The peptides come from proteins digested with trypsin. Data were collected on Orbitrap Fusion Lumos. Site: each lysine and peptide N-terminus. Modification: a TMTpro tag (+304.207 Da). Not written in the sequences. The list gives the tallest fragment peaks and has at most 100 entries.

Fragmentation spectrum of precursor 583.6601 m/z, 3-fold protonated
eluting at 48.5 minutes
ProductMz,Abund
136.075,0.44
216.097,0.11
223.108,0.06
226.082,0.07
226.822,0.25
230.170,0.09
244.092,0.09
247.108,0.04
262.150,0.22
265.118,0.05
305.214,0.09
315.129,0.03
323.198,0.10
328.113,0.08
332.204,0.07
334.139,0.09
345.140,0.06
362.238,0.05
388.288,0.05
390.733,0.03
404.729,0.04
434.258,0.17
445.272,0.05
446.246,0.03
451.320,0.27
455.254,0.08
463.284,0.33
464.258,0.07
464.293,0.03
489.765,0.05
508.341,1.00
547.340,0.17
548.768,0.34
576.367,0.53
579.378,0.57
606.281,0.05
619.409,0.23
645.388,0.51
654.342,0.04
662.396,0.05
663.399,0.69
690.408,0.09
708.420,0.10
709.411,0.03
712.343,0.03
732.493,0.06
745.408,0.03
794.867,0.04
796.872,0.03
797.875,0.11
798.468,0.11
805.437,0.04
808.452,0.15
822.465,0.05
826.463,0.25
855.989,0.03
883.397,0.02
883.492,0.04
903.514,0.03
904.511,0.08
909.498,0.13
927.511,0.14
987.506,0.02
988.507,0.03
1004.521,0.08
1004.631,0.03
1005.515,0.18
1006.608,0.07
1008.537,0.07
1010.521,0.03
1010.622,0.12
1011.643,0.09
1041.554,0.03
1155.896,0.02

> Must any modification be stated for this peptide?
Nope.

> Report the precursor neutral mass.
1747.958 Da; that is (m/z − 1.00728) times 3.

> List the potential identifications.
#1 GTISYTNEAGK | 99%

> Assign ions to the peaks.
136.075 (imm(Y)) | 216.097 (internal-TN) | 226.082 (internal-NE-H2O) | 244.092 (internal-NE) | 247.108 (internal-YT-H2O) | 265.118 (internal-YT) | 305.214 (intact tag) | 315.129 (internal-NEA) | 345.140 (internal-TNE) | 362.238 (b1+) | 445.272 (b2-H2O+) | 451.320 (y1+) | 463.284 (b2+) | 508.341 (y2+) | 576.367 (b3+) | 579.378 (y3+) | 645.388 (b4-H2O+) | 663.399 (b4+) | 690.408 (y4-H2O+) | 708.420 (y4+) | 798.468 (a5+) | 805.437 (y5-NH3+) | 808.452 (b5-H2O+) | 822.465 (y5+) | 826.463 (b5+) | 909.498 (b6-H2O+) | 927.511 (b6+) | 1041.554 (b7+)

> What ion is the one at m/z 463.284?
The signal at m/z 463.284 is annotated b2+: the first 2 residues (GT), charge 1+.

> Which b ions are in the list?
b1, b2, b3, b4, b5, b6 and b7.